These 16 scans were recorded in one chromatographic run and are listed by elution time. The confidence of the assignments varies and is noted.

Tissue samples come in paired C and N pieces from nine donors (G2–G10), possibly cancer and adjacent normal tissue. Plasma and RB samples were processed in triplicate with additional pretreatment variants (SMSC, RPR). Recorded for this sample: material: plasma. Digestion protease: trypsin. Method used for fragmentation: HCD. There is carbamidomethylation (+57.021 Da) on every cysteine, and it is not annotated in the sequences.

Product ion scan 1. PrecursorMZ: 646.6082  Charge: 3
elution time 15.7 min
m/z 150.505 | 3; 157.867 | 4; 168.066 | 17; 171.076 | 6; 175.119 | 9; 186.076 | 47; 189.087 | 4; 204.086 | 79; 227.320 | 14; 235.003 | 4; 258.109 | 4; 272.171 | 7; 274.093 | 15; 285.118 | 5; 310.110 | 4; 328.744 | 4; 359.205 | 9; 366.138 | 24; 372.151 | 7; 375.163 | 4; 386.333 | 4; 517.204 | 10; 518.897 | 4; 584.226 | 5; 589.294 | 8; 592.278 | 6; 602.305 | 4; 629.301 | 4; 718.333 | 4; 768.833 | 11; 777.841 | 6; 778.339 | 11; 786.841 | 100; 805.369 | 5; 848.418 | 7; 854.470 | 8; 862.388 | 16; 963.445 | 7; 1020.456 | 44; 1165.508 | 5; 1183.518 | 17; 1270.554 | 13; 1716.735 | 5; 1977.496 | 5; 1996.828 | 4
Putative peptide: GGSTSYGTGSETESPR + O-linked sugar of composition HexNAc1Hex1 (+365.132 Da) (site open) (90%)
Interpreted peaks: oxonium HexNAc-2H2O (168.066), internal-ST-18 (171.076), y1 (175.119), oxonium HexNAc-H2O (186.076), internal-ST (189.087), oxonium HexNAc (204.086), y2 (272.171), b4-18 (285.118), y3 (359.205), oxonium HexHexNAc (366.138), b5-18 (372.151), y5 (589.294), y6 (718.333), Y0(2+) (786.841), y7 (805.369), y8 (862.388), y9 (963.445), y10 (1020.456), y11-18 (1165.508), y11 (1183.518), y12 (1270.554)

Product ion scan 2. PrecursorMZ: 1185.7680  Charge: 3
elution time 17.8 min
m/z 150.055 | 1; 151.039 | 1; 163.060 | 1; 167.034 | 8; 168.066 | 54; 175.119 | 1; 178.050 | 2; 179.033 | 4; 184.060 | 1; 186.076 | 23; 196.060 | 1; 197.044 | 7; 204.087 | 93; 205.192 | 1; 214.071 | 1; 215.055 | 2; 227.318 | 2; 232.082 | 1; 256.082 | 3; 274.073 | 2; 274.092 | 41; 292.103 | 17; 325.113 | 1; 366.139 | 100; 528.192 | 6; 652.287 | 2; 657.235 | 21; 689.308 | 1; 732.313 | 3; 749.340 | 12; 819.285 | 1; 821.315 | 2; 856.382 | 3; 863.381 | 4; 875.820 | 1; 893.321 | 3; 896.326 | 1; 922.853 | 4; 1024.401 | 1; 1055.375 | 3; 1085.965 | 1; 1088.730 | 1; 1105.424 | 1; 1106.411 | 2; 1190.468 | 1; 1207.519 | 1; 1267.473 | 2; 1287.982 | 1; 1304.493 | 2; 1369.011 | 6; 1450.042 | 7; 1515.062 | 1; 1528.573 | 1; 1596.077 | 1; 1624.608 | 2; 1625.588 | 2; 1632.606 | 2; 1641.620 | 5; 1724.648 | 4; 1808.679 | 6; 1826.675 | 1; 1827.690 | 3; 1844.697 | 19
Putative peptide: N[Glycan:HexNAc4Hex5NeuAc1]CCNTENPPGCYR (90%)
Order not shown by the fragments: N1-C3, N4-E6, P9-Y12
Interpreted peaks: oxonium HexNAc-2H2O (168.066), y1 (175.119), oxonium HexNAc-H2O (186.076), oxonium HexNAc (204.087), oxonium NeuAc-H2O (274.092), oxonium NeuAc (292.103), oxonium HexHexNAc (366.139), oxonium Hex2HexNAc (528.192), y5 (652.287), oxonium HexHexNAcNeuAc (657.235), y6-17 (732.313), y6 (749.340), Y0(2+) (821.315), y7 (863.381), Y1(2+) (922.853), Y2(2+) (1024.401), Y3(2+) (1105.424), y10 (1207.519), Y5(2+) (1267.473), Y0 (1641.620), Y1 (1844.697)

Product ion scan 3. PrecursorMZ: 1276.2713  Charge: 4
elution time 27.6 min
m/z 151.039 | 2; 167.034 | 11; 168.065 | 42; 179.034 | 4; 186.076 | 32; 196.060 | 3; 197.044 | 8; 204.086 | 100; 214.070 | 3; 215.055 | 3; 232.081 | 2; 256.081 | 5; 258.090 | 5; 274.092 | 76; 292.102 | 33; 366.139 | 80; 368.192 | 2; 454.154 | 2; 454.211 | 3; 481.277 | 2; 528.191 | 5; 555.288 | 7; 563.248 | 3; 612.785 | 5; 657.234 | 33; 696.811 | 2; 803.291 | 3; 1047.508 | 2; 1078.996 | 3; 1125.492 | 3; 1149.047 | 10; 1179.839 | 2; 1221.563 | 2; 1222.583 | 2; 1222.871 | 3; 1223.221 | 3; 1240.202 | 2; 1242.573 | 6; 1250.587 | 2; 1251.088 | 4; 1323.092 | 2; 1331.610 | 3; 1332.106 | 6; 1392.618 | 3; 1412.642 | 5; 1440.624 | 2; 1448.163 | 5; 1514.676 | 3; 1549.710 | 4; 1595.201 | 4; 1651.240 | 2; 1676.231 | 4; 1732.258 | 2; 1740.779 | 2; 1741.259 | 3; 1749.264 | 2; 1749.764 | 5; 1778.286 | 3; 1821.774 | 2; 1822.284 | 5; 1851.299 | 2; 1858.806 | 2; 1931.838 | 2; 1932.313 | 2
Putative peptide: no peptide assigned

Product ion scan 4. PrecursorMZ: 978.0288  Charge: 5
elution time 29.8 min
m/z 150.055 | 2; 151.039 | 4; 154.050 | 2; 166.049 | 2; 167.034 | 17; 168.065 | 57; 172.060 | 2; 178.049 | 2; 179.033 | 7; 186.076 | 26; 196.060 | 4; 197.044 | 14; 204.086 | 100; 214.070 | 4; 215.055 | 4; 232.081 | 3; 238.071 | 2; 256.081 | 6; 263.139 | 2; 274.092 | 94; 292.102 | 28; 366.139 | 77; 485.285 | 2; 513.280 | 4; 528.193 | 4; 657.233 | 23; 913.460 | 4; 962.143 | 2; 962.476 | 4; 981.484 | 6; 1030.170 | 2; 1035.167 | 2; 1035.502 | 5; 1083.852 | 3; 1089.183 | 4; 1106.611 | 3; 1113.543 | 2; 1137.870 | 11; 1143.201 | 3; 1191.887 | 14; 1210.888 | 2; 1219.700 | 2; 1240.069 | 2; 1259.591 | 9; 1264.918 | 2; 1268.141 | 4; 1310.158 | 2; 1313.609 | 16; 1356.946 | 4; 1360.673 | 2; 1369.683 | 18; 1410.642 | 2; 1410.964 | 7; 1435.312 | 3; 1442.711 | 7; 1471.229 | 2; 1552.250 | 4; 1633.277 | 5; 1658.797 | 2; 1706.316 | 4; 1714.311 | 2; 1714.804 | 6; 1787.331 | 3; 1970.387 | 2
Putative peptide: VYIHPFHLVIHN[Glycan:HexNAc4Hex5Fuc1NeuAc2]ESTCEQLAK (90%)
Order not shown by the fragments: V1-Y2, I3-H4, P5-V9, H11-K21
Interpreted peaks: oxonium HexNAc-2H2O (168.065), oxonium HexNAc-H2O (186.076), oxonium HexNAc (204.086), b2 (263.139), oxonium NeuAc-H2O (274.092), oxonium NeuAc (292.102), oxonium HexHexNAc (366.139), a4 (485.285), b4 (513.280), oxonium Hex2HexNAc (528.193), oxonium HexHexNAcNeuAc (657.233), Y1(3+) (913.460), Y1+Fuc(3+) (962.143), Y1+Fuc(3+)+i (962.476), Y3(3+) (1035.167), Y3(3+)+i (1035.502), Y4(3+) (1089.183), b9 (1106.611), Y5(3+) (1143.201), b10 (1219.700), Y0(2+) (1268.141), Y1(2+) (1369.683), Y1+Fuc(2+) (1442.711), Y2(2+) (1471.229), Y3(2+) (1552.250), Y4(2+) (1633.277), Y5(2+) (1714.311), Y5(2+)+i (1714.804)

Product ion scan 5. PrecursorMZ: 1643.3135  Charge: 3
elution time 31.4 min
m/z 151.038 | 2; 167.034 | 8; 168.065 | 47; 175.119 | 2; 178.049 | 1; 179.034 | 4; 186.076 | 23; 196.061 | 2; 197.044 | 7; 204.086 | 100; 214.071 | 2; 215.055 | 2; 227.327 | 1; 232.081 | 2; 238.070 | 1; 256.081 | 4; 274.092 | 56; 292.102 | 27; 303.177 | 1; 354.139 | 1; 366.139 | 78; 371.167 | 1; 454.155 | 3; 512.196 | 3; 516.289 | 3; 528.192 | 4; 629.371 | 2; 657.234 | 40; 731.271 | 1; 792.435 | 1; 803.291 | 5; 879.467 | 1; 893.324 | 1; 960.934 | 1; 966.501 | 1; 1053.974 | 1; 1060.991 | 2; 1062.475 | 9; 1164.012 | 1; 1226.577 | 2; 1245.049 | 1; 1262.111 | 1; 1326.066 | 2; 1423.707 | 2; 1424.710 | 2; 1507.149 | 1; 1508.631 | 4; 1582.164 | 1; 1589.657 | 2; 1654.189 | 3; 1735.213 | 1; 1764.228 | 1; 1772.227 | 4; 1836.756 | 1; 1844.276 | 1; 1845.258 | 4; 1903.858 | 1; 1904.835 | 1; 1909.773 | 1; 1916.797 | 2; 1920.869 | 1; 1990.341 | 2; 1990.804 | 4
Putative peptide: QNQCFYNSSYLNVQR with an N-glycan of composition HexNAc5Hex6Fuc1NeuAc3 (+3007.058 Da); the site is not settled (90%)
Interpreted peaks: oxonium HexNAc-2H2O (168.065), y1 (175.119), oxonium HexNAc-H2O (186.076), oxonium HexNAc (204.086), oxonium NeuAc-H2O (274.092), oxonium NeuAc (292.102), y2 (303.177), b3-17 (354.139), oxonium HexHexNAc (366.139), b3 (371.167), oxonium HexHexNAcFuc (512.196), y4 (516.289), oxonium Hex2HexNAc (528.192), y5 (629.371), oxonium HexHexNAcNeuAc (657.234), y6 (792.435), y7 (879.467), Y0(2+) (960.934), y8 (966.501), Y1(2+) (1062.475), Y2(2+) (1164.012), y10-17 (1226.577), Y3(2+) (1245.049), Y4(2+) (1326.066), Y0 (1920.869)

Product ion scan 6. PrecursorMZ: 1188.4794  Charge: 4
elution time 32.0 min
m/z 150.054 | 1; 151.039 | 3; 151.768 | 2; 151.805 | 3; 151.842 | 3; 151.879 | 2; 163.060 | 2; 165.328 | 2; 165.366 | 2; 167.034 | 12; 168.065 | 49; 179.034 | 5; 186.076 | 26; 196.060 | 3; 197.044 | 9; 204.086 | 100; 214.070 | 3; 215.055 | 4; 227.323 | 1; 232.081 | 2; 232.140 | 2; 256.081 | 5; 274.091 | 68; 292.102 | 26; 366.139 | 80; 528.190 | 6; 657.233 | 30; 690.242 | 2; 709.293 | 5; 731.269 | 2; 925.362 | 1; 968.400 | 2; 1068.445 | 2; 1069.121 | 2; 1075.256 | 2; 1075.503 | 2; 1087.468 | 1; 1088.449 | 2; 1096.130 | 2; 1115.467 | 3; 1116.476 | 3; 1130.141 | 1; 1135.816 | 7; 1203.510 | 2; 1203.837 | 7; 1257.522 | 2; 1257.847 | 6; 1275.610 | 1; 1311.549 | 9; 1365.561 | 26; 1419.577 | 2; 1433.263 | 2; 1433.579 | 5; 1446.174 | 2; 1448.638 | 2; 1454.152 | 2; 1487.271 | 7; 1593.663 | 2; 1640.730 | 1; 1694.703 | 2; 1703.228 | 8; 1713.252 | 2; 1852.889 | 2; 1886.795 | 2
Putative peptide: GGNSNGALCHFPFLYNNHN[Glycan:HexNAc3Hex4NeuAc1]YTDCTSEGR (90%)
Order not shown by the fragments: G1-H10, P12-Y20, T21-D22, C23-E26, G27-R28
Interpreted peaks: oxonium HexNAc-2H2O (168.065), oxonium HexNAc-H2O (186.076), oxonium HexNAc (204.086), y2 (232.140), oxonium NeuAc-H2O (274.091), oxonium NeuAc (292.102), oxonium HexHexNAc (366.139), oxonium Hex2HexNAc (528.190), oxonium HexHexNAcNeuAc (657.233), y6 (709.293), y8 (925.362), b10 (968.400), a11 (1087.468), b11 (1115.467), b11+i (1116.476), Y1(3+) (1135.816), Y2(3+) (1203.510), Y2(3+)+i (1203.837), y20-18(2+) (1257.522), Y4(3+) (1311.549), Y5(3+) (1365.561), Y1(2+) (1703.228)

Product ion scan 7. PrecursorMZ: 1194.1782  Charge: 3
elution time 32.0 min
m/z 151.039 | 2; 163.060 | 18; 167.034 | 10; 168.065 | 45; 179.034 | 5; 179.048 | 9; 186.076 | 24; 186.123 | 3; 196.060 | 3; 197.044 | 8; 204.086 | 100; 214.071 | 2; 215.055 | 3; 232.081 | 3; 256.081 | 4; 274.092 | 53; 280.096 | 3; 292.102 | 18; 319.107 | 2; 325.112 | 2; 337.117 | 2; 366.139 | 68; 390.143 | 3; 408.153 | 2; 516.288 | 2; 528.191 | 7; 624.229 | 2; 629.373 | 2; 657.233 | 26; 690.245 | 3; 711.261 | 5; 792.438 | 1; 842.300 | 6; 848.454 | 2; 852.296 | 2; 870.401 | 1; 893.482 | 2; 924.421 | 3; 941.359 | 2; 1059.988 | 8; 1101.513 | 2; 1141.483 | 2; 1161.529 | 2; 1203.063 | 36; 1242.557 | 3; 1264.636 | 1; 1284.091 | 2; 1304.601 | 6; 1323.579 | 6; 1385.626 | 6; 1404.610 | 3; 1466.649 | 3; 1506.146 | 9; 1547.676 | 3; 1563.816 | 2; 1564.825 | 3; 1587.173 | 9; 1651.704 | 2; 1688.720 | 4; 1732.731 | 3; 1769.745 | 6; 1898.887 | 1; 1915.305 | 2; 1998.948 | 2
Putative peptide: QDQCIYNTTYLNVQR plus an N-glycan near 1664 Da; its composition is open, taking the precursor as the M+1 isotope peak (90%)
Interpreted peaks: oxonium HexNAc-2H2O (168.065), oxonium HexNAc-H2O (186.076), oxonium HexNAc (204.086), oxonium HexHexNAc (366.139), y4 (516.288), oxonium Hex2HexNAc (528.191), y5 (629.373), y6 (792.438), y7 (893.482), Y1(2+) (1059.988), Y2(2+) (1161.529), Y3(2+) (1242.557), Y4(2+) (1323.579), Y5(2+) (1404.610)

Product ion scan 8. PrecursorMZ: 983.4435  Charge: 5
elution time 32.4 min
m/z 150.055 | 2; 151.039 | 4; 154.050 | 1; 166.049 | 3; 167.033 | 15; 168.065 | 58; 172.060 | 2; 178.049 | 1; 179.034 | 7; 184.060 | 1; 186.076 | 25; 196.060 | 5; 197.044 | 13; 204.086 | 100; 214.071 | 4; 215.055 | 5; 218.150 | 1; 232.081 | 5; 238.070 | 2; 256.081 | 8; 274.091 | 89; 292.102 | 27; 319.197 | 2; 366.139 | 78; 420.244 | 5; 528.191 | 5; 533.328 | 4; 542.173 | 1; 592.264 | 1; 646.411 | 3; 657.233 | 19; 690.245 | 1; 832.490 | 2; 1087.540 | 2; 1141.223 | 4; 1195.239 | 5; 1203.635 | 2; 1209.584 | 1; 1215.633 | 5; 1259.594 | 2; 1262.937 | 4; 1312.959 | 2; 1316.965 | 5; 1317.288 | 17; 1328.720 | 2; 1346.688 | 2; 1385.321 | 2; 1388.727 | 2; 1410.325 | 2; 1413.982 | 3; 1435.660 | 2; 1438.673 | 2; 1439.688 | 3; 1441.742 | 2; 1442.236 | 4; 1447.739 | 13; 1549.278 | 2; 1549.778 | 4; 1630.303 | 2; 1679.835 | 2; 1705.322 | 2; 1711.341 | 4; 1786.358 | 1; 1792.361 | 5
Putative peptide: MVSHHNLTTGATLINEQWLLTTAK carrying about 2232 Da of N-glycan of unsettled composition, taking the precursor as the M+2 isotope peak (90%)
Interpreted peaks: oxonium HexNAc-2H2O (168.065), oxonium HexNAc-H2O (186.076), oxonium HexNAc (204.086), y2 (218.150), y3 (319.197), oxonium HexHexNAc (366.139), y4 (420.244), oxonium Hex2HexNAc (528.191), y5 (533.328), b5 (592.264), y6 (646.411), y7 (832.490), y10 (1203.635), Y1(2+) (1441.742), Y1(2+)+i (1442.236), Y4(2+) (1705.322), Y5(2+) (1786.358)

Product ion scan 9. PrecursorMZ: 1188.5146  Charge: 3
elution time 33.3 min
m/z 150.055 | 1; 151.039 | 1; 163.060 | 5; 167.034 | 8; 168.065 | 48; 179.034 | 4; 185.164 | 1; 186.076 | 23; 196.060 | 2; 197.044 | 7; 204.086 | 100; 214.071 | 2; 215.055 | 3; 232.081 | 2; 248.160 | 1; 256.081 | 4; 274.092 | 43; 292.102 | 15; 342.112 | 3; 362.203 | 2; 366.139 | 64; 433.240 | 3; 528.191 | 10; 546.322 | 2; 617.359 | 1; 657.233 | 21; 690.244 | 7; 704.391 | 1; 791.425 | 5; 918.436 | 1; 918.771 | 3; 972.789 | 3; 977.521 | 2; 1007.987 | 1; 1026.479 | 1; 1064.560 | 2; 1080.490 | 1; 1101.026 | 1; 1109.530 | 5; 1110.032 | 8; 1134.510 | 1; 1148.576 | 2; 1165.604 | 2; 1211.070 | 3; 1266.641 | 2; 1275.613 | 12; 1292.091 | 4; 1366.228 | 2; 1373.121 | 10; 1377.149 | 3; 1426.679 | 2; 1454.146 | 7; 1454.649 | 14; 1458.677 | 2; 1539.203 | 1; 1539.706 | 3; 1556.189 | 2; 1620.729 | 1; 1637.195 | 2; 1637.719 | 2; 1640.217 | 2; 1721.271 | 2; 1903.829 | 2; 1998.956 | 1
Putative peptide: VIDFN[Glycan:HexNAc3Hex4NeuAc1]CTTSSVSSALANTK (90%)
Order not shown by the fragments: V1-N5, S10-V11, T18-K19
Interpreted peaks: oxonium HexNAc-2H2O (168.065), a2 (185.164), oxonium HexNAc-H2O (186.076), oxonium HexNAc (204.086), y2 (248.160), oxonium NeuAc-H2O (274.092), oxonium NeuAc (292.102), y3 (362.203), oxonium HexHexNAc (366.139), y4 (433.240), oxonium Hex2HexNAc (528.191), y5 (546.322), y6 (617.359), oxonium HexHexNAcNeuAc (657.233), y7 (704.391), y8 (791.425), y10 (977.521), Y0(2+) (1007.987), y11 (1064.560), Y1(2+) (1109.530), Y1(2+)+i (1110.032), y12-17 (1148.576), y12 (1165.604), Y2(2+) (1211.070), y13 (1266.641), Y3(2+) (1292.091), Y4(2+) (1373.121), y14 (1426.679), Y5(2+) (1454.146), Y5(2+)+i (1454.649)

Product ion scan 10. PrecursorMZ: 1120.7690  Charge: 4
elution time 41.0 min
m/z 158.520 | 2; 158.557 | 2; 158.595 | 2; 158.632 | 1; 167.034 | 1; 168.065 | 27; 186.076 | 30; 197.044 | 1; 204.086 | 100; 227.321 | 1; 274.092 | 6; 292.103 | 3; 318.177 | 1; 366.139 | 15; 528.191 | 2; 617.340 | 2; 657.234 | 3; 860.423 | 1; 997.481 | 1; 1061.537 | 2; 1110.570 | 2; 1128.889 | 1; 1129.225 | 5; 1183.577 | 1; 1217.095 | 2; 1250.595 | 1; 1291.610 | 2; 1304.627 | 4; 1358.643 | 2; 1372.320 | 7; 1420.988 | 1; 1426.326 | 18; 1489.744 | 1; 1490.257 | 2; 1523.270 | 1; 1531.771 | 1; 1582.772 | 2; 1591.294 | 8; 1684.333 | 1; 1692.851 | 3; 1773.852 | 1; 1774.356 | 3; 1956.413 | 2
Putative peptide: EEQYNSTYRVVSVLTVLHQDWLNGK plus an N-glycan near 1502 Da; its composition is open (90%)
Interpreted peaks: oxonium HexNAc-2H2O (168.065), oxonium HexNAc-H2O (186.076), oxonium HexNAc (204.086), y3 (318.177), oxonium HexHexNAc (366.139), oxonium Hex2HexNAc (528.191), y5 (617.340), y7 (860.423), y8 (997.481), y9 (1110.570), Y2(3+) (1128.889), Y2(3+)+i (1129.225), Y0(2+) (1489.744), Y0(2+)+i (1490.257), Y1(2+) (1591.294), Y3(2+) (1773.852), Y3(2+)+i (1774.356)

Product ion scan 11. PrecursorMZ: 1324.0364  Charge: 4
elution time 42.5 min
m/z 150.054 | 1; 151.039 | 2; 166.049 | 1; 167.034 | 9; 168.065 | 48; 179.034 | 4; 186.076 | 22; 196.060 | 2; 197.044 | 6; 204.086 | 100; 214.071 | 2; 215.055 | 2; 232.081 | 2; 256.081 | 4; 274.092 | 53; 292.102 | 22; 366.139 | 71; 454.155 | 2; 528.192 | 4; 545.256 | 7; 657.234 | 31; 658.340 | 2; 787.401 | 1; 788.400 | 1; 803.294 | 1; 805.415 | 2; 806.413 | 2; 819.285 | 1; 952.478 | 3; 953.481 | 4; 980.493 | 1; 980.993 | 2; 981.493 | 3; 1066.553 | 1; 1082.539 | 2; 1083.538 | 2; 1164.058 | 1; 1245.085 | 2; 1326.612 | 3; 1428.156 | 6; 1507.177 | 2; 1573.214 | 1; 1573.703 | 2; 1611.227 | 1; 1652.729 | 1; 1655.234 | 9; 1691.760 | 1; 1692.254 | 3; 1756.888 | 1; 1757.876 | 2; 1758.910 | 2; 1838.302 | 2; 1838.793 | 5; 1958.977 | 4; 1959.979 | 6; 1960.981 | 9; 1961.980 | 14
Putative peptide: no confident match

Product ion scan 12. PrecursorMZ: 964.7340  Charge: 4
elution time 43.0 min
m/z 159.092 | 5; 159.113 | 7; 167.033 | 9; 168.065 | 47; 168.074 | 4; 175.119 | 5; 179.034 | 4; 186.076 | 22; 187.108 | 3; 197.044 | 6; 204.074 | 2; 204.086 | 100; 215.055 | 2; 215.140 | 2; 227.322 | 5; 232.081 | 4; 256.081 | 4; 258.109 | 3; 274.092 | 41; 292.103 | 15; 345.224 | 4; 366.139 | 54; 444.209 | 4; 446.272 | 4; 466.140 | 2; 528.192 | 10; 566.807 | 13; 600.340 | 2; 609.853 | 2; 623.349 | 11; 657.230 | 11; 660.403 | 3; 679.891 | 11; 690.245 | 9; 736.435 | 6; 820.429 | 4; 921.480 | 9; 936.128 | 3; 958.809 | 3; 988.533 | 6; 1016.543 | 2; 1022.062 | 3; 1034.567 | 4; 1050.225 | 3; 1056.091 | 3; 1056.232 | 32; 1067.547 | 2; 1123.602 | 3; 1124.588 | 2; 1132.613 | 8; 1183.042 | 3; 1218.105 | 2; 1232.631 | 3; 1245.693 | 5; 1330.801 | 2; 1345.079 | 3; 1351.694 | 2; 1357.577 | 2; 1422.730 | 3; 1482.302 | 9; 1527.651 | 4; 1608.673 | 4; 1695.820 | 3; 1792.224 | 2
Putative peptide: LSLHRPALEDLLLGSEANLTCTLTGLR carrying about 892 Da of N-glycan of unsettled composition (90%)
Interpreted peaks: oxonium HexNAc-2H2O (168.065), y1 (175.119), oxonium HexNAc-H2O (186.076), oxonium HexNAc (204.086), internal-LT (215.140), y3 (345.224), oxonium HexHexNAc (366.139), y4 (446.272), oxonium Hex2HexNAc (528.192), b10(2+) (566.807), b11(2+) (623.349), y6 (660.403), b12(2+) (679.891), b13(2+) (736.435), y7 (820.429), y8 (921.480), Y0(3+) (988.533), b19(2+) (1022.062), y9 (1034.567), Y1(3+) (1056.232), b10 (1132.613), b11 (1245.693), Y0(2+) (1482.302)

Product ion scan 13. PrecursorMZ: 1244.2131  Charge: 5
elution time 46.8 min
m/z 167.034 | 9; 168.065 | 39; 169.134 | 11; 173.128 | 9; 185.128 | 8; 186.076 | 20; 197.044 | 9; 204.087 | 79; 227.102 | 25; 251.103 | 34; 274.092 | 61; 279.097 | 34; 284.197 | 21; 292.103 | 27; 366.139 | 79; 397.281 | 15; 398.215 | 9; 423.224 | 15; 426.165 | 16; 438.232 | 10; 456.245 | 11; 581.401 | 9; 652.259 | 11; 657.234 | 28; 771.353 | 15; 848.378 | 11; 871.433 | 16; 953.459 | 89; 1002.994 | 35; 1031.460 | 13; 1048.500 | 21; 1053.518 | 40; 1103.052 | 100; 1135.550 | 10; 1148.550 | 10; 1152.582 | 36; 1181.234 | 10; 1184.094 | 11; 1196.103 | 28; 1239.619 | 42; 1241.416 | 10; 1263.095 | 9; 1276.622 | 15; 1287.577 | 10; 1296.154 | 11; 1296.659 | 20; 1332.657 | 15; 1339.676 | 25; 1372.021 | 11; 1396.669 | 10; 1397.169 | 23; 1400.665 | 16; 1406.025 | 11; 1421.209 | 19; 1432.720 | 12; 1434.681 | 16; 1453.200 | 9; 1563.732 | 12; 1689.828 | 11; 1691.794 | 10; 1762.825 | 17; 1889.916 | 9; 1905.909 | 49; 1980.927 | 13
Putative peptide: no reliable match

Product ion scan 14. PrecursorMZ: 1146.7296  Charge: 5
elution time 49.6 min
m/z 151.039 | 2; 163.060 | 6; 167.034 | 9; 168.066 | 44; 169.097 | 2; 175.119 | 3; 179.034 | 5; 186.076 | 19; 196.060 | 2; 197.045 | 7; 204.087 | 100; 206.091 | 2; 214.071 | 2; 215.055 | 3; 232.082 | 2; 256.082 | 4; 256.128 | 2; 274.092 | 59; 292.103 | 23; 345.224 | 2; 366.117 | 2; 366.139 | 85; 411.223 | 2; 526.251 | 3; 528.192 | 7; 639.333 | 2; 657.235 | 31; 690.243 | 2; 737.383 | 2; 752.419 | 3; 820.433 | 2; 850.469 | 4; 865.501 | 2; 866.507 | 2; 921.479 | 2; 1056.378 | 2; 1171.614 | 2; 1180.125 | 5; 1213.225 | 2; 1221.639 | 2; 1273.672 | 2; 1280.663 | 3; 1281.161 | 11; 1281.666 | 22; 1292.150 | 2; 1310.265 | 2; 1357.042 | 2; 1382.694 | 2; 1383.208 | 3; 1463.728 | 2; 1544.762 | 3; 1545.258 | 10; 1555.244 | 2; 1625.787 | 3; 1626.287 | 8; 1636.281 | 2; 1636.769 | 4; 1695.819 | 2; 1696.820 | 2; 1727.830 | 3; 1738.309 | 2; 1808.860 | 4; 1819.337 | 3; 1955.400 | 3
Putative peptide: none found

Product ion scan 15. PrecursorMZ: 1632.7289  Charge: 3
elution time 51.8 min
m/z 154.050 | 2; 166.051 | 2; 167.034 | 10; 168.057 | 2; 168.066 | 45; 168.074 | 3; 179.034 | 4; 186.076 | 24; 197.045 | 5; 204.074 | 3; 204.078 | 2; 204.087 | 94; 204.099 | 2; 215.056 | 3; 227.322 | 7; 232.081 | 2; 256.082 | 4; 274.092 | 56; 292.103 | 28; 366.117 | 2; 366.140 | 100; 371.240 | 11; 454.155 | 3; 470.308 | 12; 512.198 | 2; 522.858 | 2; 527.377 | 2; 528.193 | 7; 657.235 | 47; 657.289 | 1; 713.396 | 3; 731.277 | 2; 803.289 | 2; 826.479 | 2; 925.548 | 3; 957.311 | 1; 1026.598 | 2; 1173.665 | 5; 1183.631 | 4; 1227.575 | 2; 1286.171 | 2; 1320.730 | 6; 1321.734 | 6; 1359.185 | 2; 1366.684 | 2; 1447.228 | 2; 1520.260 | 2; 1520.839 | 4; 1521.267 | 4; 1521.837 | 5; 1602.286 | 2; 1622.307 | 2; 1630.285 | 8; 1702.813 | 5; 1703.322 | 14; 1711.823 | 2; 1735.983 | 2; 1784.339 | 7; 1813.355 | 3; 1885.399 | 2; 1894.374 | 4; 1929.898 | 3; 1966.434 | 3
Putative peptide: VSNQTLSLFFTVLQDVPVR plus an N-glycan near 2733 Da; its composition is open (90%)
Interpreted peaks: oxonium HexNAc-2H2O (168.066), oxonium HexNAc-H2O (186.076), oxonium HexNAc (204.087), oxonium NeuAc-H2O (274.092), oxonium NeuAc (292.103), oxonium HexHexNAc (366.140), y3 (371.240), y4 (470.308), oxonium HexHexNAcFuc (512.198), oxonium Hex2HexNAc (528.193), oxonium HexHexNAcNeuAc (657.235), y6 (713.396), y7 (826.479), y8 (925.548), y9 (1026.598), y10 (1173.665), Y1(2+) (1183.631), y11 (1320.730), y11+i (1321.734), Y4(2+) (1447.228), y13 (1520.839), y13+i (1521.837)

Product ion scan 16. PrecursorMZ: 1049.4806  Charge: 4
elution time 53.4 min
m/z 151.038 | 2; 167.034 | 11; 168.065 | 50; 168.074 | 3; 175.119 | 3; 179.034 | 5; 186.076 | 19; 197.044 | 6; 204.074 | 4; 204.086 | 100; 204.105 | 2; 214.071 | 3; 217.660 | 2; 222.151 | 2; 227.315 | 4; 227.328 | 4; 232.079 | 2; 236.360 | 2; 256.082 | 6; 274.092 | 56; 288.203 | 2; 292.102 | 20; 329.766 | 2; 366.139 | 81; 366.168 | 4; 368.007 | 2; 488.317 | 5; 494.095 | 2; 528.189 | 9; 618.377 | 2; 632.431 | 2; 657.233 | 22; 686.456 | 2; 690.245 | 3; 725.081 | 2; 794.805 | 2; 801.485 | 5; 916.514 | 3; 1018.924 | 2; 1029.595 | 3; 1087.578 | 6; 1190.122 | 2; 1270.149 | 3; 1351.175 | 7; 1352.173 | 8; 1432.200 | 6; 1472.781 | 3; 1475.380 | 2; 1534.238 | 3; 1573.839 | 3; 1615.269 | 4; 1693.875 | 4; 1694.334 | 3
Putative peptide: AVNITSENLIDDVVSLIR carrying about 2223 Da of N-glycan of unsettled composition, taking the precursor as the M+1 isotope peak (90%)
Interpreted peaks: oxonium HexNAc-2H2O (168.065), y1 (175.119), oxonium HexNAc-H2O (186.076), oxonium HexNAc (204.086), y2 (288.203), oxonium HexHexNAc (366.139), y4 (488.317), oxonium Hex2HexNAc (528.189), y6 (686.456), y7 (801.485), y8 (916.514), y9 (1029.595), Y1(2+) (1087.578), Y3(2+) (1270.149), Y4(2+) (1351.175), Y5(2+) (1432.200), y13 (1472.781), y14 (1573.839)